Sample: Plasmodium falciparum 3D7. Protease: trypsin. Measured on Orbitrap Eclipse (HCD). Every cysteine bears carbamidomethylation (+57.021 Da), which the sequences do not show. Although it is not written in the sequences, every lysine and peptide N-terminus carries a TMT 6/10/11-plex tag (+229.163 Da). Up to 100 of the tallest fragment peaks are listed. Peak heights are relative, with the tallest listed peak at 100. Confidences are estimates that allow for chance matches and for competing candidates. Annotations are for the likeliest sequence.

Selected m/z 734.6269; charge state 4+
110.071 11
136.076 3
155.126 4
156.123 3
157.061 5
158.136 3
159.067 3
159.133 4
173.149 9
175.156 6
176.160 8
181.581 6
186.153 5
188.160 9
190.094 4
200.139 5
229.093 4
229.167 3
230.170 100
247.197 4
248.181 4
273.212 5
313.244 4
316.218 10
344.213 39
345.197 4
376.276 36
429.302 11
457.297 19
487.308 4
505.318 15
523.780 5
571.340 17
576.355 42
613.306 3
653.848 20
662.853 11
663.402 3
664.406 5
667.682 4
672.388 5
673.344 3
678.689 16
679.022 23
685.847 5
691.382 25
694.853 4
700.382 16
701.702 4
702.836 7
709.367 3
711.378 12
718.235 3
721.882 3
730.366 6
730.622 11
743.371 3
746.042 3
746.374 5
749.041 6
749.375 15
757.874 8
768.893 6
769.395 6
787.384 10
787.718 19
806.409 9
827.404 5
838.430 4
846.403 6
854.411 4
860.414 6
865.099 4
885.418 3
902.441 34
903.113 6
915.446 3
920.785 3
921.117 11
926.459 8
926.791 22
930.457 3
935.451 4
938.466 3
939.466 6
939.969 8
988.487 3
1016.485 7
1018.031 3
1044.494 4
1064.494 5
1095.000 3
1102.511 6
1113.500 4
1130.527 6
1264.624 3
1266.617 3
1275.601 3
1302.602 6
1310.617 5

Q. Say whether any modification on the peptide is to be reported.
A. No modifications to list.

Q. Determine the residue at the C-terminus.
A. That is lysine (K).

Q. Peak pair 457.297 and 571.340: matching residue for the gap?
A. A residue mass of 114.043, that of asparagine (N), matches the observed gap of 114.043.

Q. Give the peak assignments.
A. {"376.276": "y1 +K", "505.318": "y2 +E", "576.355": "y3 +A", "691.382": "y4 +D", "806.409": "y5 +D", "935.451": "y6 +E", "1064.494": "y7 +E", "711.378": "y8^2 +K", "768.893": "y9^2 +D", "678.689": "y13^3", "746.042": "y15^3 +SD", "344.213": "b1 +N", "457.297": "b2 +I", "571.340": "b3 +N", "700.382": "b4 +E", "902.441": "b6 +SD", "1016.485": "b7 +N", "1130.527": "b8 +N", "757.874": "b11^2 +IRD", "667.682": "b13^3 +KE", "749.041": "b15^3 +ED", "787.384": "b16^3 +D", "487.308": "y2-H2O", "838.430": "y10-NH3^2", "885.418": "b6-NH3", "1113.500": "b8-NH3", "316.218": "a1", "429.302": "a2", "672.388": "a4", "988.487": "a7", "730.366": "parent-NH3^4", "229.093": "internal NN", "230.170": "cleaved tag", "679.022": "y13^3+i", "730.622": "parent-NH3^4+i", "746.374": "y15^3+i", "749.375": "b15^3+i", "769.395": "y9^2+i", "787.718": "b16^3+i"}

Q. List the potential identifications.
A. NINESDNNIRDKEEDDAEK [99%]